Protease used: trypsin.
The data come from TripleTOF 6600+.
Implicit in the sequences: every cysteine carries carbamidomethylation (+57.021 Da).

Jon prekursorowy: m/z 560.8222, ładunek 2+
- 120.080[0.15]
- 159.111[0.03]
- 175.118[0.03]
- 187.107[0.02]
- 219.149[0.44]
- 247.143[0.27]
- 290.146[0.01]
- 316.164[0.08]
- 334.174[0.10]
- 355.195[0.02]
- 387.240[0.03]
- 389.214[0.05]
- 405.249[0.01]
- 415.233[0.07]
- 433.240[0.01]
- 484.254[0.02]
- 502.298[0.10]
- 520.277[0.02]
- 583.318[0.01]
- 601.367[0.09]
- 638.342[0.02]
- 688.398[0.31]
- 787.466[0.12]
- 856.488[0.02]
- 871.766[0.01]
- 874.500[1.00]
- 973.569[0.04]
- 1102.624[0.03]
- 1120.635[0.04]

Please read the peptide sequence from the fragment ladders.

The precursor's neutral mass is 1119.630 Da, given m/z 560.8222 and charge 2+.

Beginning at water plus a proton (19.018), read the y ions from the C-terminus:
y1 175.118: +156.100 = R
y2 290.146: +115.028 = D
y3 389.214: +99.068 = V
y4 502.298: +113.084 = L/I
y5 601.367: +99.069 = V
y6 688.398: +87.031 = S
y7 787.466: +99.068 = V
y8 874.500: +87.034 = S
y9 973.569: +99.069 = V
Whole peptide (MH+) minus the last y ion: 147.07 = F

b series from the N-terminal end, starting value H+ (1.007):
b2 247.143: +246.136 = maybe F + V; order not shown
b3 334.174: +87.031 = S
b4 433.240: +99.066 = V
b5 520.277: +87.037 = S

The peptide comes out as FVSVSVLVDR, calculated mass 1119.629 Da. These steps cannot tell L from I.

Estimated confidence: 99%
Ions assigned:
120.080  imm(F)
159.111  internal VS-CO
175.118  y1
187.107  internal VS
219.149  a2
247.143  b2
290.146  y2
316.164  b3-H2O
334.174  b3
389.214  y3
405.249  a4
415.233  b4-H2O
433.240  b4
502.298  y4
520.277  b5
601.367  y5
688.398  y6
787.466  y7
856.488  y8-H2O
874.500  y8
973.569  y9
1120.635  p